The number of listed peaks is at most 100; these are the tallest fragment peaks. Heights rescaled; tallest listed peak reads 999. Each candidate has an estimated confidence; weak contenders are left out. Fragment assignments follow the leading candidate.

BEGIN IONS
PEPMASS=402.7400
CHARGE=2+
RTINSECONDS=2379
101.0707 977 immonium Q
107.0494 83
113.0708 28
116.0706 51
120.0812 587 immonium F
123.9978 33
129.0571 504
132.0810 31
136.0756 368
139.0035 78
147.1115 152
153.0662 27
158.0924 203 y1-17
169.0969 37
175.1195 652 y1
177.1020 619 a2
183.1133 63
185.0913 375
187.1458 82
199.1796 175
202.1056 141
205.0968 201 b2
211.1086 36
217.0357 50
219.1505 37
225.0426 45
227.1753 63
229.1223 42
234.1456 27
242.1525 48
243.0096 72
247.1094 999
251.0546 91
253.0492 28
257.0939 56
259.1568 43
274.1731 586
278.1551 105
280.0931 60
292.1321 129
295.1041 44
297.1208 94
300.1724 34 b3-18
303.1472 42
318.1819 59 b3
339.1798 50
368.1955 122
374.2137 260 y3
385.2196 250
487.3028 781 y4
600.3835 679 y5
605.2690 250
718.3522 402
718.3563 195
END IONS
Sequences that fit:
1. GFLLQAR (0.85)
Modifications: none
Mass error: +0.1 ppm
Explained intensity: 45%
Cleavages seen: 4 of 6
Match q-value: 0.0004
Order taken from the database: G1-F2, Q5-A6

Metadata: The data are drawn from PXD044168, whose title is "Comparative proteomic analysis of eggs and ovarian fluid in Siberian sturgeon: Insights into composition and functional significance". Material from Acipenser baerii was analysed. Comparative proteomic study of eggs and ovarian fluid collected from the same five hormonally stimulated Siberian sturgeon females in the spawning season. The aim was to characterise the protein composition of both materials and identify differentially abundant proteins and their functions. Proteins were proteolysed with trypsin. The mass spectrometer used for acquisition was Orbitrap Exploris 480.